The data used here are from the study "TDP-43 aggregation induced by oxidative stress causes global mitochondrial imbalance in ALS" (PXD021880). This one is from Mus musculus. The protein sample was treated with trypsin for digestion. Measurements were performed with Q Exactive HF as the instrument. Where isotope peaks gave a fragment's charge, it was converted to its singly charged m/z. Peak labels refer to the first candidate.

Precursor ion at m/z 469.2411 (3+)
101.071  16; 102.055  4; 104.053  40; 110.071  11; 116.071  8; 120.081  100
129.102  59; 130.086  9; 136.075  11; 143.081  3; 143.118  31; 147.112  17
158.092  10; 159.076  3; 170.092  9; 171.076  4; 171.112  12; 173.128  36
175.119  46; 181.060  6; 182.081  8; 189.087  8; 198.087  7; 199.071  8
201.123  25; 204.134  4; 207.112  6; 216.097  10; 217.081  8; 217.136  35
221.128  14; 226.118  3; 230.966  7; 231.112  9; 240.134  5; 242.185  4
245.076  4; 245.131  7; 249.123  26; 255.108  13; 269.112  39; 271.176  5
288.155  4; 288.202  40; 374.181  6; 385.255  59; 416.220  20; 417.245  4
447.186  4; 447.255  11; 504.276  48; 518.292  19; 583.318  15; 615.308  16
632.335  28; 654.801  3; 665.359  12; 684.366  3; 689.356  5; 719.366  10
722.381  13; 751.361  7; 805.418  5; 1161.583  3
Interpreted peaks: 175.119 = y1; 288.202 = y2; 417.245 = y3; 504.276 = y4; 632.335 = y5; 719.366 = y6; 1161.583 = y10; 245.131 = b2; 158.092 = y1-NH3; 271.176 = y2-NH3; 615.308 = y5-NH3; 217.136 = a2; 101.071 = immonium Q; 102.055 = immonium E; 104.053 = immonium M
Top hit: MLKENASQSELR, probability 0.99
Error: -1.2 ppm
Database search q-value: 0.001
Protein: Proto-oncogene tyrosine-protein kinase receptor Ret (Ret, P35546)
Location: 760-771
Order not fixed by the main ion series: M1-L2, K3-A6